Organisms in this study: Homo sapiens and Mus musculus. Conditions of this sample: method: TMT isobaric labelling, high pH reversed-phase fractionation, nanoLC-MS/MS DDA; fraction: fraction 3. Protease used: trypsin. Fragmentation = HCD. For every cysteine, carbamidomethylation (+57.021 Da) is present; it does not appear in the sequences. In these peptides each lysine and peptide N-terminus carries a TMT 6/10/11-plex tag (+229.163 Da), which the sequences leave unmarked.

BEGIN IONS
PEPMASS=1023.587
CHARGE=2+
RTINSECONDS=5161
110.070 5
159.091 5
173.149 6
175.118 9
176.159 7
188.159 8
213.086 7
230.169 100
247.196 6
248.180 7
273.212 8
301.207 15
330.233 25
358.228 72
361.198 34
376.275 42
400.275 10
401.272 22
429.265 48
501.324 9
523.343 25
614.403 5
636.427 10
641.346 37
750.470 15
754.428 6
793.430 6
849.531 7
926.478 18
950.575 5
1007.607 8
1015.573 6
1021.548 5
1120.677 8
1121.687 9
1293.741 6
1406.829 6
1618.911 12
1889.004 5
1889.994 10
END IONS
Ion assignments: 213.086 PD internal | 230.169 tag ion | 330.233 a1 | 358.228 b1 | 376.275 y1 | 401.272 a2 | 429.265 b2 | 523.343 y2 | 636.427 y3 | 641.346 b4 | 750.470 y4 | 754.428 b5 | 849.531 y5 | 926.478 b7 | 1007.607 y7 | 1021.548 b8-H2O
Peptide call: QAPDIGDLGTVNLFK
Confidence: 0.99
Monoisotopic mass: 2045.1563 Da
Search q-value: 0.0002
Order not fixed by the main ion series: P3-D4, G6-D7, G9-T10